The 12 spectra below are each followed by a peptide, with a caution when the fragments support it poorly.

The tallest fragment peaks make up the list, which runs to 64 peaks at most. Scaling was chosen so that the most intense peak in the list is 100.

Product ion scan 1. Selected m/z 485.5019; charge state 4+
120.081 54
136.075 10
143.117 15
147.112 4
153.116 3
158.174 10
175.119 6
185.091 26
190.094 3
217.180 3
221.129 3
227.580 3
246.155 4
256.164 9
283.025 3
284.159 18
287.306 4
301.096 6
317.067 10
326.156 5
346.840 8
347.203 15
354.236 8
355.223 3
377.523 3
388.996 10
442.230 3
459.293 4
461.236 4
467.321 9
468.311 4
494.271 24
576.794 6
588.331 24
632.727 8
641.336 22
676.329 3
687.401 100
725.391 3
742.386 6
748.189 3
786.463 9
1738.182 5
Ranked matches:
  QPAHKDFYPLTFFTAR [0.90]
Peak annotations: 120.081 Imm-F, 136.075 Imm-Y, 175.119 y1, 246.155 y2, 347.203 y3, 494.271 y4, 641.336 y5, 742.386 y6

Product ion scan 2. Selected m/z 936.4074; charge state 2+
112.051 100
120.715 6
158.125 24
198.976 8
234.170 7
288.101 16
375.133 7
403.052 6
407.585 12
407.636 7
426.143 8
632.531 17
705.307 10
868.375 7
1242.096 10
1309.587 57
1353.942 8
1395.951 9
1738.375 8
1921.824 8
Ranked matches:
  [Acetyl]-MNSSTPSTGVYANGNDSK [0.90]
Peak annotations: 288.101 b2, 375.133 b3, 705.307 y7, 868.375 y8, 1309.587 y13

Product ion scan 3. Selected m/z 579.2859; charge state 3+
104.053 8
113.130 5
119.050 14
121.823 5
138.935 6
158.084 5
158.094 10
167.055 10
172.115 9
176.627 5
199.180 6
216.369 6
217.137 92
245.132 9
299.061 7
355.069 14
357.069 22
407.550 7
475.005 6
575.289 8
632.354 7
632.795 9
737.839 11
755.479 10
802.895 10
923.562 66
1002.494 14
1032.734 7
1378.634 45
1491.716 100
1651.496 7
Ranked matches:
  MLLNDFLNDQNRDK [0.90]
Peak annotations: 104.053 Imm-M, 217.137 a2, 245.132 b2, 575.289 y9²⁺, 632.795 y10²⁺, 737.839 y12-NH3²⁺, 802.895 y13²⁺, 1002.494 y8, 1378.634 y11, 1491.716 y12

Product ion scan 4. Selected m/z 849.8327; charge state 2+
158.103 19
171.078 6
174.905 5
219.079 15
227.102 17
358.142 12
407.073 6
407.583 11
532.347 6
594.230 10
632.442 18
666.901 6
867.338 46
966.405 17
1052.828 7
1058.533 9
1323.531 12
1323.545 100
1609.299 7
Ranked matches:
  DMEPEMVC[Carbamidomethyl]IDSC[Carbamidomethyl]GR [0.90]
Peak annotations: 219.079 a2, 227.102 internal EP, 358.142 internal MEP, 594.230 y5, 867.338 y7, 966.405 y8, 1323.545 y11

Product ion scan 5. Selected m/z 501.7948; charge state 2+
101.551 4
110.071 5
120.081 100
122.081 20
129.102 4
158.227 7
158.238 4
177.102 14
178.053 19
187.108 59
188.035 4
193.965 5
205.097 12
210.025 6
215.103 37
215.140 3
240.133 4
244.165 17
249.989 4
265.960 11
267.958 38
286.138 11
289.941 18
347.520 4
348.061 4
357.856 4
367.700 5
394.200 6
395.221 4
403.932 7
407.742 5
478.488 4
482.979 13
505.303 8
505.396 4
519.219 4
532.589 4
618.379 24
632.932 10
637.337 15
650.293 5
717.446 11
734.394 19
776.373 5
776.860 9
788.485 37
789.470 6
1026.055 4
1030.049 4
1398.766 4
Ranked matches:
  DVAVLVSTAK [0.90]
Peak annotations: 129.102 y1-H2O, 187.108 a2, 215.103 b2, 286.138 b3, 505.303 y5, 618.379 y6, 717.446 y7, 788.485 y8

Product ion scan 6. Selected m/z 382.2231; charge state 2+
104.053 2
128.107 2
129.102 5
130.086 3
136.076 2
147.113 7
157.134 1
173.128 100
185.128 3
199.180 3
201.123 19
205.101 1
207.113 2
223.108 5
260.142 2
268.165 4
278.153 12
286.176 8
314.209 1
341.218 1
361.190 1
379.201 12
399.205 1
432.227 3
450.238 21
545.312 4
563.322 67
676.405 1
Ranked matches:
  SLLATMK [0.99]
Peak annotations: 104.053 Imm-M, 129.102 y1-H2O, 130.086 y1-NH3, 147.113 y1, 157.134 internal LA-CO, 173.128 a2, 185.128 internal LA, 201.123 b2, 260.142 y2-H2O, 268.165 internal LAT-H2O, 278.153 y2, 286.176 internal LAT, 314.209 b3, 361.190 y3-H2O, 379.201 y3, 432.227 y4-H2O, 450.238 y4, 545.312 y5-H2O, 563.322 y5, 676.405 y6

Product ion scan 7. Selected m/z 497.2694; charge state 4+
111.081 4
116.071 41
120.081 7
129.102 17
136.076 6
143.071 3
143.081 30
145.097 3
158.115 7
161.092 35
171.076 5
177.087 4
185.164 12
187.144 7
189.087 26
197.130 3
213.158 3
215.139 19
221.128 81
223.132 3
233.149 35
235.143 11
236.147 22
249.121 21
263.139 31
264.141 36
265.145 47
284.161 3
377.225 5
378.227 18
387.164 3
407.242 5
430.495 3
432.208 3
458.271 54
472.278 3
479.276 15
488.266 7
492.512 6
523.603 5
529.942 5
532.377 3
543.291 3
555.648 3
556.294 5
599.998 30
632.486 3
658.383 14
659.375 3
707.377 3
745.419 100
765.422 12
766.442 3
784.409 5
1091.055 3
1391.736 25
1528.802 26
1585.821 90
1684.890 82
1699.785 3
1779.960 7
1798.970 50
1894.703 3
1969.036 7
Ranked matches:
  TSLGITSVLTMTTLGTFSR [0.60]
  anything else [0.40]
Peak annotations: 120.081 Imm-F, 161.092 a2, 171.076 b2-H2O, 189.087 b2, 284.161 b3-H2O, 472.278 b5, 707.377 y13²⁺, 1684.890 y16, 1779.960 y17-H2O

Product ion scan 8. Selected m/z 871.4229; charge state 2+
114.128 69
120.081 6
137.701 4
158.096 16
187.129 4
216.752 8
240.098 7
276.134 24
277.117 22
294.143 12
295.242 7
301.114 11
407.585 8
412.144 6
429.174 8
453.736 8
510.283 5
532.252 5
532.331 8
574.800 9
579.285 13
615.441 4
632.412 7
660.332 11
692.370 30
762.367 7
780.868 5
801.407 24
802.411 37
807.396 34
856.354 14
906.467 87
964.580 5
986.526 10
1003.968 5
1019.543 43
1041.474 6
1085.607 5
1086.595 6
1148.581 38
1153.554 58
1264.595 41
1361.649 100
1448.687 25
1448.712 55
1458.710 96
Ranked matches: not identified

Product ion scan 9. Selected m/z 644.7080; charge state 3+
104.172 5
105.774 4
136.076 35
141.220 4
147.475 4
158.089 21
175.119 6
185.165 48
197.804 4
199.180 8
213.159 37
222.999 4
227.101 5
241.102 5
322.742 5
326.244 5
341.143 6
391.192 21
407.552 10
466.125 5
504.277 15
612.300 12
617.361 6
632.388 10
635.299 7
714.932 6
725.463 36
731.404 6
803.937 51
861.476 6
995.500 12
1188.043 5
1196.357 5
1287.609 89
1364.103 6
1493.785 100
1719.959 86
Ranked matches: none found

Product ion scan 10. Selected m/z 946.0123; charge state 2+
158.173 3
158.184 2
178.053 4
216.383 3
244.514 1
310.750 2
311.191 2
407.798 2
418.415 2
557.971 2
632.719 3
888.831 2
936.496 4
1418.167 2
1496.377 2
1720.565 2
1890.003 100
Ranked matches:
  GLAKQTELNDFLLDVSK [0.40]
  anything else [0.60]
Peak annotations: 936.496 y8

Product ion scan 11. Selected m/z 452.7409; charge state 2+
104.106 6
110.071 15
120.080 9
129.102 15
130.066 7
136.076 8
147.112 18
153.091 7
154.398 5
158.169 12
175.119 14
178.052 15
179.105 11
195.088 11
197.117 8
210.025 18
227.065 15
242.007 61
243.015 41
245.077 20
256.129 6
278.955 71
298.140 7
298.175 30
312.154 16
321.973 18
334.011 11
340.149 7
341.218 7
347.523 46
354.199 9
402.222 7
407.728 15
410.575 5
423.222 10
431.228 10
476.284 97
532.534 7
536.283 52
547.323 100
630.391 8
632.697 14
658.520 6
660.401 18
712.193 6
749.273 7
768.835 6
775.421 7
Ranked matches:
  EDIASLTR [0.90]
Peak annotations: 175.119 y1, 227.065 b2-H2O, 245.077 b2, 340.149 b3-H2O, 476.284 y4, 547.323 y5, 660.401 y6, 775.421 y7

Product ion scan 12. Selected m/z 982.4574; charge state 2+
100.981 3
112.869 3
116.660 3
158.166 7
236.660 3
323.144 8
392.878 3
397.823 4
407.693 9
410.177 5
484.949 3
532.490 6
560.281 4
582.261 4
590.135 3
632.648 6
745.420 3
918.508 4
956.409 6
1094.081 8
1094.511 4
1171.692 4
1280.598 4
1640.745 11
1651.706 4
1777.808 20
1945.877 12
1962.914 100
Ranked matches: unidentified

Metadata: Species sampled: Homo sapiens. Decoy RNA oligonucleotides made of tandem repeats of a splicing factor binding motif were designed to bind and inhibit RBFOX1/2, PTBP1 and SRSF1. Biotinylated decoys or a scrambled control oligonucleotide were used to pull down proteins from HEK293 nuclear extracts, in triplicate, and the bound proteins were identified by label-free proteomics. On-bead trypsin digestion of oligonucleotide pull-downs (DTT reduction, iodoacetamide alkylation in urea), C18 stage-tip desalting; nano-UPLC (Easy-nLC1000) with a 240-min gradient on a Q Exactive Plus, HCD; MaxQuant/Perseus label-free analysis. Cleavage enzyme: trypsin. Peaks come from MaxQuant's processed lists, in which most multiply charged fragments are given as 1+.